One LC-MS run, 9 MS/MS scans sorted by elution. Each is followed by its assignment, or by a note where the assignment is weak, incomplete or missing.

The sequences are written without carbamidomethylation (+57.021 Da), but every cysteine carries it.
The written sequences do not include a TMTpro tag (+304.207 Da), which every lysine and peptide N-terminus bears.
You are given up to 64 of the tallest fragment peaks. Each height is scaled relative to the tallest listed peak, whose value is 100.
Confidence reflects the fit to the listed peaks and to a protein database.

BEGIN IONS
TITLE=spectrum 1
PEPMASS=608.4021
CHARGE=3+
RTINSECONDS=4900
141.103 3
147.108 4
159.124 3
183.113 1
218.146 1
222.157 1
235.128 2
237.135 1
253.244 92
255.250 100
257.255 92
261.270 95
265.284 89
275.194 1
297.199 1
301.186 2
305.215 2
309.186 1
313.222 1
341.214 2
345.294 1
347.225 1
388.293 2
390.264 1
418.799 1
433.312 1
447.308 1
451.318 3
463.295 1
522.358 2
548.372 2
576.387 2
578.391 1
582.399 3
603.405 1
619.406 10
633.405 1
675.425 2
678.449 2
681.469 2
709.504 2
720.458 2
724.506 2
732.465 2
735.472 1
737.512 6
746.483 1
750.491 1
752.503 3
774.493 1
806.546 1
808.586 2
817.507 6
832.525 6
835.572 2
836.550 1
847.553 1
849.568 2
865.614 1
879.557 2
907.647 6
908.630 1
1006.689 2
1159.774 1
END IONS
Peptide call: KVAVPTPAK, fairly confident
Matched intensity: 6%
Peaks accounted for:
  451.318 y1
  522.358 y2
  619.406 y3
  720.458 y4
  817.507 y5
  737.512 b1
  418.799 b2++
  1006.689 b4
  808.586 a2
  305.215 intact tag

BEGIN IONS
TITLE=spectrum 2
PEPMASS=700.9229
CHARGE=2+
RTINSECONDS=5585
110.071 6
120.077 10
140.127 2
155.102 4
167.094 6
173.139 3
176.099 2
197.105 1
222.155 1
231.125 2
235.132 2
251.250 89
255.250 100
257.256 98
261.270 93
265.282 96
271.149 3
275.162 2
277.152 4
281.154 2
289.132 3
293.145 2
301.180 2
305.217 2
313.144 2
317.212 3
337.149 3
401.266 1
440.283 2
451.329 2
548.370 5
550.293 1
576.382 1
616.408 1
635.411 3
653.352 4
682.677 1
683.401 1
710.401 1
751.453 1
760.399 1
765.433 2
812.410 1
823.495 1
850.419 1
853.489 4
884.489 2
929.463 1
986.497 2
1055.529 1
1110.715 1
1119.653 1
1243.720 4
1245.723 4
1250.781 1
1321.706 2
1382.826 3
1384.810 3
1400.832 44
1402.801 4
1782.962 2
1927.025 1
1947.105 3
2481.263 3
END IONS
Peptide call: SFNLSPK, fairly confident
Matched intensity: 9%
Peaks accounted for:
  548.370 y2
  635.411 y3
  653.352 b3
  853.489 b5
  1400.832 parent
  305.217 intact tag

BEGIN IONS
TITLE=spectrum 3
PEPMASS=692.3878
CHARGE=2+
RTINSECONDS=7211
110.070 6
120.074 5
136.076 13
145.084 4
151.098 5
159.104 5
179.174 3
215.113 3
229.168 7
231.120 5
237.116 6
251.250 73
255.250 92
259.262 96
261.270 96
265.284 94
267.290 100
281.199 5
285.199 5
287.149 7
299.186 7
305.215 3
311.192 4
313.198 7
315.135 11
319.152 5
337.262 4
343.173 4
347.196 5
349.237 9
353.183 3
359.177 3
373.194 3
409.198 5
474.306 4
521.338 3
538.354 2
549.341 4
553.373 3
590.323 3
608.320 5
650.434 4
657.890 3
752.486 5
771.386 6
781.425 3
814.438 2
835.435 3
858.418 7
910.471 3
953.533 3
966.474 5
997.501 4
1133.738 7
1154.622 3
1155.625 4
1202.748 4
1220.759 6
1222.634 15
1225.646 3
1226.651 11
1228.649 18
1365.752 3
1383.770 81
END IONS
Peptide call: LMTMESVIR, fairly confident
Matched intensity: 12%; From protein: Ethylmalonyl-CoA decarboxylase (Echdc1, A0A9J7JDF5)
Peaks accounted for:
  474.306 y4
  835.435 y7
  966.474 y8
  549.341 b2
  781.425 b4
  910.471 b5
  997.501 b6
  521.338 a2
  1383.770 parent
  305.215 intact tag

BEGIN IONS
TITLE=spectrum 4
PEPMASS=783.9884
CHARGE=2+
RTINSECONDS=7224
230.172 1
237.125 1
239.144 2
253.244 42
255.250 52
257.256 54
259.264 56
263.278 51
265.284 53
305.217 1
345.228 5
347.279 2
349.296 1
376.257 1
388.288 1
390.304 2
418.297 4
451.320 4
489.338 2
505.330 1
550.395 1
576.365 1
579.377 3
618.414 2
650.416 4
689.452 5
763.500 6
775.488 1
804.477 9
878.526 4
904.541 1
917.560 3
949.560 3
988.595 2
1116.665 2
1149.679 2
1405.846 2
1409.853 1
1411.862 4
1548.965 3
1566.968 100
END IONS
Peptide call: ISLADIAQK, fairly confident
Matched intensity: 32%
Peaks accounted for:
  451.320 y1
  579.377 y2
  650.416 y3
  763.500 y4
  878.526 y5
  949.560 y6
  1149.679 y8
  418.297 b1
  505.330 b2
  618.414 b3
  689.452 b4
  804.477 b5
  917.560 b6
  988.595 b7
  1116.665 b8
  390.304 a1
  1566.968 parent

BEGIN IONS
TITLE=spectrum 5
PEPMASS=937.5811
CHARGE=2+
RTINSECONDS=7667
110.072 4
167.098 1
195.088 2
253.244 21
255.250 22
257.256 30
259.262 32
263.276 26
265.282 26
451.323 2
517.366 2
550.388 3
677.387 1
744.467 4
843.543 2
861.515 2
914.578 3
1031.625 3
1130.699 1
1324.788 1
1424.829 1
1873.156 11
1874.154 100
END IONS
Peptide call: VLCLAVAVGHVK, fairly confident
Matched intensity: 42%; From protein: Ribosomal protein (Rpl10a, A0A8C2MZX3)
Peaks accounted for:
  451.323 y1
  550.388 y2
  744.467 y4
  843.543 y5
  914.578 y6
  517.366 b2
  677.387 b3
  861.515 b5
  1031.625 b7
  1130.699 b8
  1324.788 b10
  1874.154 parent
  110.072 imm H

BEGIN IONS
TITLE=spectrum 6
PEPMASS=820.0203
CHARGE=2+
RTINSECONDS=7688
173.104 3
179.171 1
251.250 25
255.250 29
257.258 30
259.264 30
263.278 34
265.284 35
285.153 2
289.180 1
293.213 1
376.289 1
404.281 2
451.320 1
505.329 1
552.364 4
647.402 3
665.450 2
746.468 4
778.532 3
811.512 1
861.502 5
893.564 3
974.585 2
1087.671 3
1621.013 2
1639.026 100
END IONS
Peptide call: VTAAVDLITK, fairly confident
Matched intensity: 41%
Peaks accounted for:
  451.320 y1
  552.364 y2
  665.450 y3
  778.532 y4
  893.564 y5
  404.281 b1
  505.329 b2
  647.402 b4
  746.468 b5
  861.502 b6
  974.585 b7
  1087.671 b8
  376.289 a1
  811.512 parent-NH3++
  1639.026 parent

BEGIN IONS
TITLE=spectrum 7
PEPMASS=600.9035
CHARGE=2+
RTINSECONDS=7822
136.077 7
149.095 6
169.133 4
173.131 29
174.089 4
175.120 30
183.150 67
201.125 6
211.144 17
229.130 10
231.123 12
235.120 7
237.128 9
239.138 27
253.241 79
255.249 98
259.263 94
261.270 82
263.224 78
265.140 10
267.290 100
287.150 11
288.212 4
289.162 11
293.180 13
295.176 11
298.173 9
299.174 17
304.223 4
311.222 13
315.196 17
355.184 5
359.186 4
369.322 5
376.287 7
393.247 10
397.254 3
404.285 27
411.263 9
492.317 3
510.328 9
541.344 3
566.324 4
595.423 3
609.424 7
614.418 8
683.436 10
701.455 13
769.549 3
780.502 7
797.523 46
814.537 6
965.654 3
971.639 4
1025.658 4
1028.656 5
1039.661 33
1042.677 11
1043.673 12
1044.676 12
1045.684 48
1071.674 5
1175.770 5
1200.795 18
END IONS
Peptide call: VPISLVLR, fairly confident
Matched intensity: 12%
Peaks accounted for:
  175.120 y1
  797.523 y7
  404.285 b1
  614.418 b3
  701.455 b4
  814.537 b5
  780.502 y7-NH3
  683.436 b4-H2O
  376.287 a1

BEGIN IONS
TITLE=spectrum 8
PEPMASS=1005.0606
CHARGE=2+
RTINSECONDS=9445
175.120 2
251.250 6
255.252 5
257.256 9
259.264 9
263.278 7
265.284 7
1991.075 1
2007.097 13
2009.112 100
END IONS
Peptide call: ELLVQVCQFSNVLR, tentative
Peaks accounted for:
  175.120 y1
  2009.112 parent

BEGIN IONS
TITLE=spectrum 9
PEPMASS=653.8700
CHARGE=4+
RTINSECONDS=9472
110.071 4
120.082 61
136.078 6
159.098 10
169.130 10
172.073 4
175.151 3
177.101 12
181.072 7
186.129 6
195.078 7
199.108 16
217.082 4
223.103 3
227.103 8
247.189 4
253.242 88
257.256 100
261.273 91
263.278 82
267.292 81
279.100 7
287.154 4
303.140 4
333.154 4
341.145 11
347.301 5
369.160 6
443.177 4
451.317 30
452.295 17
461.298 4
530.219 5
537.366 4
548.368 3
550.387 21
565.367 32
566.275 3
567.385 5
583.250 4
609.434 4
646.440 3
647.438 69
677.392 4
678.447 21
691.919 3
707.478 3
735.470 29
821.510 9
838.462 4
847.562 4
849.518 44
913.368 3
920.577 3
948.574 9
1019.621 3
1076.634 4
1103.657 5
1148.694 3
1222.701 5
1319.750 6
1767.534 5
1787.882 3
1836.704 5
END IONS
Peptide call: FLLGNVAGFNPETDSVPVK, confident
Matched intensity: 34%
Peaks accounted for:
  451.317 y1
  550.387 y2
  647.438 y3
  565.367 b2
  678.447 b3
  735.470 b4
  849.518 b5
  948.574 b6
  1019.621 b7
  1076.634 b8
  1319.750 b10-H2O
  537.366 a2
  707.478 a4
  341.145 int NPE
  443.177 int PETD
  120.082 imm F

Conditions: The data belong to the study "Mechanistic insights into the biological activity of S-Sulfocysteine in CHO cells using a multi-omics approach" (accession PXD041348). The sample comes from Cricetulus griseus. Cell pellets lysed in RIPA, reduced/alkylated, on-bead trypsin digestion (KingFisher), TMTpro 16plex labeling, mixed, high-pH reversed-phase fractionation; nanoLC on Aurora C18 column with timsTOF Pro in DDA-PASEF positive mode. Experimental condition: run type: fraction series; strain: CHO-K1 GS; material: cells; extract: tryptic peptides, high pH reversed-phase fraction; fraction: fraction 4. Protease: trypsin. These spectra were measured on timsTOF Pro.